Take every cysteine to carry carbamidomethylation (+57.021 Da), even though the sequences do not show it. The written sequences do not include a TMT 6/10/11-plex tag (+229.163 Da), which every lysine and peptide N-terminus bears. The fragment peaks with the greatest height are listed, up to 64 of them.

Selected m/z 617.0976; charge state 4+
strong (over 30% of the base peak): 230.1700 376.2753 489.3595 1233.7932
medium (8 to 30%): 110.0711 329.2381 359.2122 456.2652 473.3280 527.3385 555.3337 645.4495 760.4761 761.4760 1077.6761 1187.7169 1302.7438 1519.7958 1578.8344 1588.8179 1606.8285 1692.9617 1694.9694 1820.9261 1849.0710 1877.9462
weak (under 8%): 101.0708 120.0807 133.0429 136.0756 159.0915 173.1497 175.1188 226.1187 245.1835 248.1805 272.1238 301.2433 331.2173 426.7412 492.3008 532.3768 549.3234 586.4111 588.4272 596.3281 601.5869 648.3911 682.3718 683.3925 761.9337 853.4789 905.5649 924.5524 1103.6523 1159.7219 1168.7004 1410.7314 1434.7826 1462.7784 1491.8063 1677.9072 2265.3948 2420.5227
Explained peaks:
376.2753 → y(1) +K
489.3595 → y(2) +I
245.1835 → y(2)^2
588.4272 → y(3) +V
645.4495 → y(4) +G
760.4761 → y(5) +D
359.2122 → b(1) +E
456.2652 → b(2) +P
555.3337 → b(3) +V
683.3925 → b(4) +Q
1187.7169 → b(6) +FK
1302.7438 → b(7) +D
1462.7784 → b(8) +C
1519.7958 → b(9) +G
1606.8285 → b(10) +S
1820.9261 → b(12) +VD
1877.9462 → b(13) +G
1588.8179 → b(10)-H2O
331.2173 → a(1)
527.3385 → a(3)
1159.7219 → a(6)
1434.7826 → a(8)
1491.8063 → a(9)
1578.8344 → a(10)
272.1238 → int VDG
101.0708 → immonium Q
120.0807 → immonium F
133.0429 → immonium C(cam)
230.1700 → whole tag
Rank 1: EPVQFKDCGSVDGVIK
Est. probability: 99%
Modifications: only the fixed ones; Theoretical neutral mass: 2464.3604 Da; Share of listed intensity explained: 57%; Backbone bonds with an ion: 14 of 15; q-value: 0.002; Protein: NPC intracellular cholesterol transporter 2 (NPC2, P61916); Location: 20-35; Organism: Homo sapiens; Neutral mass: 2464.361 Da; Specificity: one end was not made by the enzyme; Residues the ladder does not order: F5-K6

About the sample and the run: Taxon: Homo sapiens. Recorded for this sample: material: esophageal biopsy; multiplexed: Barrett's esophagus, paired adjacent normal and non-Barrett's control biopsies. Proteins were subjected to digestion with trypsin. Data were collected on Q Exactive HF-X. Charge deconvolution was applied to those fragments whose charge was readable.